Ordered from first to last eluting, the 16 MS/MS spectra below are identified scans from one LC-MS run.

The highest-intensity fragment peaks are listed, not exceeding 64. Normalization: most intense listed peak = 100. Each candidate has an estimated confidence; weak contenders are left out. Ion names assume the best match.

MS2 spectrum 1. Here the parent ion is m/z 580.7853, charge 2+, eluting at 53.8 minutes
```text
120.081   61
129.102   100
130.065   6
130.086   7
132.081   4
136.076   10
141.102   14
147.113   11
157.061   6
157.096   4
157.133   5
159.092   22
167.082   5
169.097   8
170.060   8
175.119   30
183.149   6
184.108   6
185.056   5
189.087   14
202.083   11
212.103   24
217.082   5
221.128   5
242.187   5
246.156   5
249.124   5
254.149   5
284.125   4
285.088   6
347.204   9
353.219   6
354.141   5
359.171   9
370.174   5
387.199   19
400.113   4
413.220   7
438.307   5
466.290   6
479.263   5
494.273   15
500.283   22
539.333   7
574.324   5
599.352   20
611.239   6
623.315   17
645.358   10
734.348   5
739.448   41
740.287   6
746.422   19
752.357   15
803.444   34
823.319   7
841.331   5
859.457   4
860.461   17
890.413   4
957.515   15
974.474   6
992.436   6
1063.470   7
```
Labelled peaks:
y1 +K 147.113
y6 574.324
y7 +A 645.358
y9 +DV 859.457
y10 +D 974.474
y1-H2O 129.102
y1-NH3 130.086
immonium W 159.092
ID: WDDVAGLEGAK
Certainty: 90%
Monoisotopic mass: 1159.5510 Da
Cleavages seen: 5 of 10
Neutral mass: 1159.556 Da
Probable second peptide in the scan: SEHQEETFEEFTAR (3+), giving y1 175.119, b2 217.082, y2 246.156, y3 347.204, b3 354.141, y4 494.273, b5 611.239, y5 623.315, b6 740.287, y6 752.357, b7 841.331

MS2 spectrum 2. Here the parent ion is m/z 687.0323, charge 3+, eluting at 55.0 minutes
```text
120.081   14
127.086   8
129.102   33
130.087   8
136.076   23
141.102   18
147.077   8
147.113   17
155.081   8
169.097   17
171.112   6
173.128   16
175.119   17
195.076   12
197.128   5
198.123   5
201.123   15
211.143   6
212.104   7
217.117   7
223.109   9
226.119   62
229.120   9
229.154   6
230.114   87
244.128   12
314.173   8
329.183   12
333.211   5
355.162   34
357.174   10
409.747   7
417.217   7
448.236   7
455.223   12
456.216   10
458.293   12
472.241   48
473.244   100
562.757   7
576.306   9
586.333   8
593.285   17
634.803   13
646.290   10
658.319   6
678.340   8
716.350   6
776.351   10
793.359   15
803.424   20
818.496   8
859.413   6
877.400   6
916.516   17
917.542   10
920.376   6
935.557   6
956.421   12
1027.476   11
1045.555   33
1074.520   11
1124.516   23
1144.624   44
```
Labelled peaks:
y1 +R 175.119
y3 +NQ 417.217
y5 +ND 646.290
y6 +F 793.359
y7 +Y 956.421
y8 +A 1027.476
y9 +P 1124.516
y9 2+ 562.757
b9 935.557
b2-NH3 211.143
b8-H2O 818.496
b8-H2O 2+ 409.747
b9-H2O 917.542
immonium F 120.081
immonium Y 136.076
ID: KVTHAVVTVPAYFNDNQR
Certainty: 90%
Monoisotopic mass: 2058.0647 Da
Cleavages seen: 7 of 17
Neutral mass: 2058.075 Da

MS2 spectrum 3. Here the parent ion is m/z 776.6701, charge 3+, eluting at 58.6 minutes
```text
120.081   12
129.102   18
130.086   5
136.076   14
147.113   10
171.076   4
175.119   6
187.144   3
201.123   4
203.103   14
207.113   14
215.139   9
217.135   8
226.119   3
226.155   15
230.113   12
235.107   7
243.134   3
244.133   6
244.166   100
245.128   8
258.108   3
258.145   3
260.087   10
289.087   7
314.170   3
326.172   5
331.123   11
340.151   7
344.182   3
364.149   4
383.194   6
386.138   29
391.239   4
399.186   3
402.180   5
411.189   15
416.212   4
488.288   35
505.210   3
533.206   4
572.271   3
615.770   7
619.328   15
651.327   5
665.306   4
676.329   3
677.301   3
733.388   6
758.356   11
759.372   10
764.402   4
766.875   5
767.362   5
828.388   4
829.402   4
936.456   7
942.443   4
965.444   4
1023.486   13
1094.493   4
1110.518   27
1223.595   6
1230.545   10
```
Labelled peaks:
y1 +K 147.113
y10 1230.545
y10 2+ 615.770
y11 2+ +V 665.306
b2 +SF 235.107
b3 +E 364.149
y1-H2O 129.102
y1-NH3 130.086
y2-NH3 258.145
a2 207.113
immonium F 120.081
immonium Y 136.076
ID: SFEYLDEDVPDDNENRDQK
Certainty: 90%
Monoisotopic mass: 2326.9826 Da
Cleavages seen: 5 of 18
Neutral mass: 2326.988 Da

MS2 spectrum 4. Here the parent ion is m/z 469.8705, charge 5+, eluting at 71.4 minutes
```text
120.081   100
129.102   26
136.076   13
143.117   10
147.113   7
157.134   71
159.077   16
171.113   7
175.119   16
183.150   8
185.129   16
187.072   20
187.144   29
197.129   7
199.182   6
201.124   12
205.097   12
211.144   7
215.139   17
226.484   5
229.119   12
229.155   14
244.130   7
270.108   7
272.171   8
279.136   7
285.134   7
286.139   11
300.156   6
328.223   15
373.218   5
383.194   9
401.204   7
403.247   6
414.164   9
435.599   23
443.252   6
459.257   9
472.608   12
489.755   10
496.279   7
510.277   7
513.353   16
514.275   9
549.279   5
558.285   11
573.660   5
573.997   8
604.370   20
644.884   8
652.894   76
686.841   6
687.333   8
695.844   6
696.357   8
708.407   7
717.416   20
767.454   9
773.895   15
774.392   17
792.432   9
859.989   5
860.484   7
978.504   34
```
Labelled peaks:
y1 +R 175.119
y4 +KPL 513.353
y10 2+ 604.370
y10 3+ 403.247
y11 2+ +P 652.894
y11 3+ 435.599
y12 2+ +E 717.416
y15 2+ +DAV 859.989
y15 3+ 573.660
b2 +TL 215.139
b3 +L 328.223
b4 +D 443.252
y12-H2O 2+ 708.407
b2-H2O 197.129
b5-H2O 496.279
a2 187.144
internal DAV 286.139
internal LDA 300.156
y15 3+ isotope 573.997
y15 2+ isotope 860.484
ID: TLLDAIDAVEPPKRPTDKPLR
Certainty: 90%
Monoisotopic mass: 2344.3114 Da
Cleavages seen: 9 of 20
Neutral mass: 2344.316 Da

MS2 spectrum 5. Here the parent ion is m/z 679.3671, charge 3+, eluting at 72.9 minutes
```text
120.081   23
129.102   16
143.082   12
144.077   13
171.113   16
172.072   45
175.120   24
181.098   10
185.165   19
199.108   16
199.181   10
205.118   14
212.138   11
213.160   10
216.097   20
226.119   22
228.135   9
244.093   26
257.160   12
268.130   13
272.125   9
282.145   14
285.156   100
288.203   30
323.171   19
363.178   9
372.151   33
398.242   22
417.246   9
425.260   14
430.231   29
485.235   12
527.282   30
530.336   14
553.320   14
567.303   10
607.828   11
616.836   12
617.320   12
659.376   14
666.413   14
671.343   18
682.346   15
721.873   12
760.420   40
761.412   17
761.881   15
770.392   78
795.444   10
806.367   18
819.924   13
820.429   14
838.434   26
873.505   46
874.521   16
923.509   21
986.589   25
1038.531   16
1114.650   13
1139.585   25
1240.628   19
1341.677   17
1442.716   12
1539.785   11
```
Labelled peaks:
y1 +R 175.120
y2 +L 288.203
y3 +H 425.260
y4 +Q 553.320
y5 +L 666.413
y6 +E 795.444
y7 +Q 923.509
y8 +D 1038.531
y9 +T 1139.585
y10 +T 1240.628
y11 +T 1341.677
y11 2+ 671.343
y12 +T 1442.716
y12 2+ 721.873
y13 +P 1539.785
y13 2+ 770.392
y14 2+ +V 819.924
b2 +NG 172.072
b3 +L 285.156
b4 +L 398.242
y13-NH3 2+ 761.881
b3-NH3 268.130
a2 144.077
a3 257.160
internal GL 171.113
internal PT-H2O 181.098
internal LV-CO 185.165
internal PT 199.108
internal LV 213.160
y14 2+ isotope 820.429
ID: NGLLVPTTTTDQELQHLR
Certainty: 99%
Monoisotopic mass: 2035.0698 Da
Cleavages seen: 16 of 17
Neutral mass: 2035.079 Da
Probable second peptide in the scan: NEQLLTELAQAK (2+), giving b2 244.093, b3 372.151, y4 417.246, b4 485.235, y6 659.376, y7 760.420, y8 873.505, y9 986.589, y10 1114.650

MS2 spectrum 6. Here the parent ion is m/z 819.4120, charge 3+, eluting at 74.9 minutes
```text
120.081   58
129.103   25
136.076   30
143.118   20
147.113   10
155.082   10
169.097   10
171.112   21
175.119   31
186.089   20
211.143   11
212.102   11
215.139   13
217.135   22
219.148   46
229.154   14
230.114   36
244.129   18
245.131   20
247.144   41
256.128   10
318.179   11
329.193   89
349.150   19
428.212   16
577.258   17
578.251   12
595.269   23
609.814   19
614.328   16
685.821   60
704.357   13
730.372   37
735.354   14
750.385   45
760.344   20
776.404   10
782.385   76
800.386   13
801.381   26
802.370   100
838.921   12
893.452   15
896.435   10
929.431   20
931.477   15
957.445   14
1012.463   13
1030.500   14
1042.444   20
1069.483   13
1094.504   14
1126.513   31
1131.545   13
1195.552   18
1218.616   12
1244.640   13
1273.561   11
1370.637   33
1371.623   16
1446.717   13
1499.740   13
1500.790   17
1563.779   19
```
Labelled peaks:
y1 +R 175.119
y9 957.445
y10 +H 1094.504
y11 +T 1195.552
y15 1563.779
y15 2+ 782.385
y16 2+ +L 838.921
y18 2+ +AN 931.477
b2 +VF 247.144
b3 +A 318.179
b8 893.452
b14 2+ 750.385
b10-NH3 1030.500
b11-NH3 1131.545
b12-NH3 1244.640
b19-NH3 2+ 1012.463
a2 219.148
internal SAA-H2O 212.102
internal SAA 230.114
internal PGT 256.128
internal ANY 349.150
immonium F 120.081
immonium Y 136.076
ID: VFANYANLPGTITHGM(ox)YSSAAVR
Certainty: 90%
Monoisotopic mass: 2455.1954 Da
Cleavages seen: 9 of 22
Neutral mass: 2455.214 Da

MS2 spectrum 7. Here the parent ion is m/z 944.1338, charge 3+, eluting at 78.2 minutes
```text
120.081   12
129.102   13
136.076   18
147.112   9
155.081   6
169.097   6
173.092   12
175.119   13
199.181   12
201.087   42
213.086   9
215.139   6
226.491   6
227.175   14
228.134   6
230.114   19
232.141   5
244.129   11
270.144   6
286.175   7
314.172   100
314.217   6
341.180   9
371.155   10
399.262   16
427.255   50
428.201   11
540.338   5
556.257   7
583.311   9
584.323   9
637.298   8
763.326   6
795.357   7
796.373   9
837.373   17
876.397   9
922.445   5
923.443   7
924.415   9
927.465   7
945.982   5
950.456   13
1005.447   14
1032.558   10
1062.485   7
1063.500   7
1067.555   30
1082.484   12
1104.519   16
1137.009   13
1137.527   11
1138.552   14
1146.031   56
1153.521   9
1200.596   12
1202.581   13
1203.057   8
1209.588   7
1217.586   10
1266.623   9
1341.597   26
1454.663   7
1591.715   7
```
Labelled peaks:
y1 +K 147.112
y6 637.298
y8 +AS 795.357
y9 +E 924.415
y11 +GT 1082.484
y12 +A 1153.521
y14 +ST 1341.597
y15 +I 1454.663
y16 +H 1591.715
y16 2+ 796.373
y23 2+ 1146.031
y24 2+ +I 1202.581
b2 +AE 201.087
b3 +I 314.172
b4 +I 427.255
b5 +I 540.338
y1-H2O 129.102
y23-H2O 2+ 1137.009
y23-NH3 2+ 1137.527
a2 173.092
a3 286.175
a4 399.262
internal PA 169.097
internal II-CO 199.181
internal II 227.175
internal TAG 230.114
internal PASD 371.155
ID: AEIIIPASDISEHISTAGTEASGTSNMK
Certainty: 90%
Monoisotopic mass: 2829.3702 Da
Cleavages seen: 13 of 27
Neutral mass: 2829.380 Da

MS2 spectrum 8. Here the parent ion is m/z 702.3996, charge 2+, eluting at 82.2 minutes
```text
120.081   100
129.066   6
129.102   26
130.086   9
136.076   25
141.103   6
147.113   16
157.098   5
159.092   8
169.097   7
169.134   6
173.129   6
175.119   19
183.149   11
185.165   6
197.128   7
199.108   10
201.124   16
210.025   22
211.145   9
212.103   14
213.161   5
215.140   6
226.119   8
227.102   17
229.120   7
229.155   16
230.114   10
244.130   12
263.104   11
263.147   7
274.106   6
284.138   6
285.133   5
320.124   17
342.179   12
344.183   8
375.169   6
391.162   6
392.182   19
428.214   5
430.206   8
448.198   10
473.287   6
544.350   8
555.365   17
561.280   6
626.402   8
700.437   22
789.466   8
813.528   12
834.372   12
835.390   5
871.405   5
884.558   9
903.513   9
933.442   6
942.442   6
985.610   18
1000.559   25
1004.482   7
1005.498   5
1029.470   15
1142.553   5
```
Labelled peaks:
y1 +K 147.113
y5 544.350
y7 +GV 700.437
y8 +I 813.528
y9 +A 884.558
y10 +T 985.610
b3 +GDF 320.124
y1-H2O 129.102
y1-NH3 130.086
internal GVGQ 342.179
immonium F 120.081
ID: GDFVTAIGVGQVIK
Certainty: 99%
Monoisotopic mass: 1402.7820 Da
Cleavages seen: 7 of 13
Neutral mass: 1402.785 Da

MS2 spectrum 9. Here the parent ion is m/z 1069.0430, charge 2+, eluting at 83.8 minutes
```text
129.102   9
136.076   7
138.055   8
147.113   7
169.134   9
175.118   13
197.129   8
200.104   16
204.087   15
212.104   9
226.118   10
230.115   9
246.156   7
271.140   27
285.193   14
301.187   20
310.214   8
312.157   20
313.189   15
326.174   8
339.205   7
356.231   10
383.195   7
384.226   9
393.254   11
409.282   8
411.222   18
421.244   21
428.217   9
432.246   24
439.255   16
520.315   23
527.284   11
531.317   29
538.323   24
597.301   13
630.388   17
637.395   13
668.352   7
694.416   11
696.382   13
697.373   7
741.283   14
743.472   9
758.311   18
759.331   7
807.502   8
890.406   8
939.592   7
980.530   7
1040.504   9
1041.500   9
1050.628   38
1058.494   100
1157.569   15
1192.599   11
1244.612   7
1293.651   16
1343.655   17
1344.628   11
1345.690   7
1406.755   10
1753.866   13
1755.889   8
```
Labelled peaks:
y1 +K 147.113
y3 +PG 301.187
y9 890.406
y11 +PA 1058.494
y12 +V 1157.569
y13 +W 1343.655
b3 +AGA 200.104
b10 980.530
y1-H2O 129.102
internal PAG 226.118
internal PID 326.174
internal AVAP 339.205
ID: AGAVAPIDVWVPAGNTGMEPGK
Certainty: 90%
Monoisotopic mass: 2136.0674 Da
Cleavages seen: 7 of 21
Neutral mass: 2136.071 Da

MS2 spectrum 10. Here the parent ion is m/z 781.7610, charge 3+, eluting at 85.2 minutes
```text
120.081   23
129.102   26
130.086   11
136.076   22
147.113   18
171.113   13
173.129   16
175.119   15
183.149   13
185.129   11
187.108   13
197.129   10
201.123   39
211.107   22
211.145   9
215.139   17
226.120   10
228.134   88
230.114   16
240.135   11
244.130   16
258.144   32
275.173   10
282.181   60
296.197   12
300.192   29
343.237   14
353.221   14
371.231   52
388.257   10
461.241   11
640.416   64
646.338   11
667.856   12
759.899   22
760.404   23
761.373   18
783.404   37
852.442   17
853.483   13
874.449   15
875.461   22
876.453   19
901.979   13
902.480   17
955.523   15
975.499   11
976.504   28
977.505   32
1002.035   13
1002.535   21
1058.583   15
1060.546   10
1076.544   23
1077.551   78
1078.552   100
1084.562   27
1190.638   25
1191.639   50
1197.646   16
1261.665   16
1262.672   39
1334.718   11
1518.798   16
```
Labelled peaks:
y1 +R 175.119
y6 640.416
y9 +AED 955.523
y10 +E 1084.562
y11 +L 1197.646
y12 +H 1334.718
y12 2+ 667.856
y14 +PS 1518.798
y14 2+ 759.899
y17 2+ +VAN 901.979
y19 2+ +SL 1002.035
y20 2+ +L 1058.583
b2 +VQ 228.134
b16 2+ 852.442
b2-NH3 211.107
internal PVV 296.197
y14 2+ isotope 760.404
y17 2+ isotope 902.480
y19 2+ isotope 1002.535
ID: VQLSLVANPSHLEAEDPVVLGR
Certainty: 90%
Monoisotopic mass: 2342.2594 Da
Cleavages seen: 10 of 21
Neutral mass: 2342.261 Da
Probable second peptide in the scan: LSVAITTLDEELQK (2+), giving y1 147.113, b2 201.123, y2 275.173, b3 300.192, b4 371.231, y3 388.257, y5 646.338, y6 761.373, y7 874.449, y8 975.499, y9 1076.544

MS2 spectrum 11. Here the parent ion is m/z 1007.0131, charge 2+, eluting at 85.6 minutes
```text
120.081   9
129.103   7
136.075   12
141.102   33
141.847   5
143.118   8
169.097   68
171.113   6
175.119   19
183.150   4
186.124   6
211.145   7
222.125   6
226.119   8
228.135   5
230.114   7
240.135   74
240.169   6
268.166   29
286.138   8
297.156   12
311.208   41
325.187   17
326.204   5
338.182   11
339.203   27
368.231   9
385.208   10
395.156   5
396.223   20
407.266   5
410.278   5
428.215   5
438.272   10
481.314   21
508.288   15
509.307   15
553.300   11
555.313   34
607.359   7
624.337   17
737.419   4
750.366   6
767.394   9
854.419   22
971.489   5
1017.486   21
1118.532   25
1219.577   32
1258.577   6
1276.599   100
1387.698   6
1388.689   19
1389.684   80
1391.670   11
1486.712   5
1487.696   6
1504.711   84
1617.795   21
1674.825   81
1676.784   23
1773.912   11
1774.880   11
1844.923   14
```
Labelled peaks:
y1 +R 175.119
y2 +Y 338.182
y4 +GI 508.288
y5 +V 607.359
y6 +C(cam) 767.394
y7 +S 854.419
y8 +Y 1017.486
y9 +T 1118.532
y10 +T 1219.577
y11 +G 1276.599
y12 +L 1389.684
y13 +D 1504.711
y14 +I 1617.795
y15 +G 1674.825
y17 +AV 1844.923
y18 2+ +P 971.489
b2 +AP 169.097
b3 +A 240.135
b4 +V 339.203
b5 +G 396.223
b6 +I 509.307
b7 +D 624.337
b8 +L 737.419
y6-NH3 750.366
y13-H2O 1486.712
b3-H2O 222.125
a2 141.102
a4 311.208
a5 368.231
a6 481.314
internal AV-CO 143.118
internal AV 171.113
internal AVG 228.135
internal PAV 268.166
internal GID 286.138
internal PAVG 325.187
internal VGID 385.208
internal PAVGI 438.272
internal PAVGID 553.300
immonium Y 136.075
ID: APAVGIDLGTTYSC(cam)VGIYR
Certainty: 99%
Monoisotopic mass: 2012.0037 Da
Cleavages seen: 17 of 18
Neutral mass: 2012.012 Da

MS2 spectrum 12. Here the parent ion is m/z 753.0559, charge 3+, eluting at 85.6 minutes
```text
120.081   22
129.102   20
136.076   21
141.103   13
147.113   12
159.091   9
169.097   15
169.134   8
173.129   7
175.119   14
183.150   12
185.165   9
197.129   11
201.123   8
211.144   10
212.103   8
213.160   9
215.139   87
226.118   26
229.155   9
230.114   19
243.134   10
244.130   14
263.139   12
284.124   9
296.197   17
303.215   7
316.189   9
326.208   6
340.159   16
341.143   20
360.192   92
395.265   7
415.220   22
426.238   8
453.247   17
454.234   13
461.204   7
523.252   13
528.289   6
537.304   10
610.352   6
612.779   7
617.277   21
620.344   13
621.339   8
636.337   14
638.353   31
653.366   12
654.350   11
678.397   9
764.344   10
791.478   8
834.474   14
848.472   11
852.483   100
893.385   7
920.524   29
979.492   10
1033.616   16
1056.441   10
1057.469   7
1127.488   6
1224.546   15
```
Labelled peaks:
y1 +K 147.113
y5 617.277
y6 +F 764.344
y7 +E 893.385
y8 +Y 1056.441
y9 +A 1127.488
y10 +P 1224.546
y10 2+ 612.779
b7 678.397
b8 +L 791.478
b9 +E 920.524
b10 +I 1033.616
y1-H2O 129.102
y17-NH3 2+ 979.492
b2-NH3 169.097
internal GPA 226.118
internal PAYE 461.204
immonium F 120.081
immonium Y 136.076
ID: KGPAPLNLEIPAYEFPEDEK
Certainty: 99%
Monoisotopic mass: 2256.1314 Da
Cleavages seen: 10 of 19
Neutral mass: 2256.146 Da

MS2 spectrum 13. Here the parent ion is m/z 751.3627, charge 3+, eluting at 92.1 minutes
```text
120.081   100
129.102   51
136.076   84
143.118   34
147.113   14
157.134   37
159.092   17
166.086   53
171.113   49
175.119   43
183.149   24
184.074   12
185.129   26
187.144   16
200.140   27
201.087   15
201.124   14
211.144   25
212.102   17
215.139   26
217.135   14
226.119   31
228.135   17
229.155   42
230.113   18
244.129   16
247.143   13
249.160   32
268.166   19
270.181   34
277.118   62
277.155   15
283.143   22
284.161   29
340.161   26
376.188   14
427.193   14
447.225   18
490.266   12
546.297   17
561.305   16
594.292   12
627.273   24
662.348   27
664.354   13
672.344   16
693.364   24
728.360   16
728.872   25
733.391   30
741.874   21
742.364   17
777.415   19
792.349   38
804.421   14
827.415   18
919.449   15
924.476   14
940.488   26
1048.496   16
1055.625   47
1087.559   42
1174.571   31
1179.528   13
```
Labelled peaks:
y1 +R 175.119
y4 +EVS 490.266
y5 +A 561.305
y6 +T 662.348
y7 +A 733.391
y8 +A 804.421
y9 +D 919.449
y10 +E 1048.496
y11 +M 1179.528
a2 129.102
immonium Y 136.076
ID: GVGC(cam)VPINYLMEDAATAEVSR
Certainty: 90%
Monoisotopic mass: 2251.0613 Da
Cleavages seen: 9 of 20
Neutral mass: 2251.066 Da

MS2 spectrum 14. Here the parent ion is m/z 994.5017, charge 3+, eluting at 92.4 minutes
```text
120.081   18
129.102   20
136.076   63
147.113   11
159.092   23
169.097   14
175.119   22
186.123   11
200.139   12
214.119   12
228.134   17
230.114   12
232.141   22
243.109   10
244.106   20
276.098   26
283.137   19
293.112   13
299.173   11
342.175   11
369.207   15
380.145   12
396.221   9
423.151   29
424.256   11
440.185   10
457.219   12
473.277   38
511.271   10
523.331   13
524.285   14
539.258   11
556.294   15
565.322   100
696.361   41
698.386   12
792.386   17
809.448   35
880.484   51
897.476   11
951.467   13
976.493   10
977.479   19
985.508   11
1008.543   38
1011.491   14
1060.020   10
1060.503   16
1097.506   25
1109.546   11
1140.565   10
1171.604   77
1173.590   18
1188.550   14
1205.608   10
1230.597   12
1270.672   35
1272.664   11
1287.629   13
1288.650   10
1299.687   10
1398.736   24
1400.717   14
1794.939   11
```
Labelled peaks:
y1 +R 175.119
y2 +G 232.141
y5 +PVH 565.322
y6 +M 696.361
y7 +I 809.448
y8 +A 880.484
y9 +Q 1008.543
y10 +Y 1171.604
y11 +V 1270.672
y12 +Q 1398.736
y16 2+ 897.476
b2 +WG 244.106
b4 +VN 457.219
b5 +V 556.294
b11 1188.550
y21-H2O 2+ 1140.565
b5-NH3 539.258
internal PA 169.097
internal VN-CO 186.123
internal VQ-CO 200.139
internal VN 214.119
internal VQ 228.134
internal ANL 299.173
internal NVQ 342.175
internal PANL 396.221
internal PANLQ 524.285
immonium Y 136.076
immonium W 159.092
ID: WGVNVQC(cam)LSGSPANLQVYQAIMPVHGR
Certainty: 99%
Monoisotopic mass: 2980.4800 Da
Cleavages seen: 14 of 26
Neutral mass: 2980.483 Da

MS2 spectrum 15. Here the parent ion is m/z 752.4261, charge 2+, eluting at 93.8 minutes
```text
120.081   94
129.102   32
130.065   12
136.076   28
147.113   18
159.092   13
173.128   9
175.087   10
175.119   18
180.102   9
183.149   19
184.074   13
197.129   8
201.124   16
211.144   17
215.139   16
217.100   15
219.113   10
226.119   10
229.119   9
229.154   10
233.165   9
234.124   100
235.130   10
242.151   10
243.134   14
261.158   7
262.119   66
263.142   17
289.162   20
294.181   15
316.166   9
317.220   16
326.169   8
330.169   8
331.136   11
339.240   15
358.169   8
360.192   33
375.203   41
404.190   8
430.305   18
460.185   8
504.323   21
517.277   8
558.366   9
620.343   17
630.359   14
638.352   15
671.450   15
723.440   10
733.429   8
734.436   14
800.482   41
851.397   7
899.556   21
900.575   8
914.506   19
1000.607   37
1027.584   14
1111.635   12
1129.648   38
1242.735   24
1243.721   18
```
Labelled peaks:
y1 +K 147.113
y3 +GL 317.220
y4 +I 430.305
y5 +Q 558.366
y6 +L 671.450
y7 +E 800.482
y8 +V 899.556
y9 +T 1000.607
y10 +E 1129.648
y11 +L 1242.735
b2 +NF 262.119
b3 +L 375.203
y1-H2O 129.102
y10-H2O 1111.635
a2 234.124
internal TV-CO 173.128
internal TV 201.124
internal LE-CO 215.139
internal VE 229.119
internal LQ 242.151
internal LE 243.134
internal ETV 330.169
immonium F 120.081
ID: NFLETVELQIGLK
Certainty: 99%
Monoisotopic mass: 1502.8344 Da
Cleavages seen: 10 of 12
Neutral mass: 1502.838 Da

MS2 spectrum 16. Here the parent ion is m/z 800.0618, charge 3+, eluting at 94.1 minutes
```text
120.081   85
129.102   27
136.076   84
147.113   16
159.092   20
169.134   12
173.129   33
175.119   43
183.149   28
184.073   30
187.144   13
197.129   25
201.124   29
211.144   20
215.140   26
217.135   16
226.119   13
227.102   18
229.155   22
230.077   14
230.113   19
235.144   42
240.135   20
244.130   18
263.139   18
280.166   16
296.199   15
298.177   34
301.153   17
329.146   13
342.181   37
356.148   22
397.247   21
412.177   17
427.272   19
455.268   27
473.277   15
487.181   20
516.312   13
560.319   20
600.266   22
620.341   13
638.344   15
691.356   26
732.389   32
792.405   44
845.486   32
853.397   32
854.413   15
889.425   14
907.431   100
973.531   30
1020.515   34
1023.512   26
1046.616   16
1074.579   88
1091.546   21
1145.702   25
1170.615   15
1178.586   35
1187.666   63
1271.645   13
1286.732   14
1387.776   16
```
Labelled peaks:
y1 +R 175.119
y5 560.319
y6 +M 691.356
y7 +T 792.405
y8 +D 907.431
y9 +I 1020.515
y10 +A 1091.546
y11 +S 1178.586
b2 +VY 263.139
y8-H2O 889.425
b3-H2O 342.181
b5-H2O 600.266
a2 235.144
internal PEE 356.148
immonium Y 136.076
ID: VYPEEMISTGISAIDTMNSIAR
Certainty: 90%
Monoisotopic mass: 2397.1556 Da
Cleavages seen: 9 of 21
Neutral mass: 2397.164 Da

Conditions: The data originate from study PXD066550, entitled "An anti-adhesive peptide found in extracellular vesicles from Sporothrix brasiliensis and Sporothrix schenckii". The specimen is from Sporothrix sp. Extracellular vesicles were isolated from two sporotrichosis agents, Sporothrix brasiliensis and Sporothrix schenckii, grown on solid medium, and their protein cargo was characterised by label-free proteomics to find shared and species-specific components. Three biological replicates per species were run, mostly in technical duplicate. For digestion, trypsin was used. The instrument was Orbitrap Exploris 480, and the fragmentation method was HCD.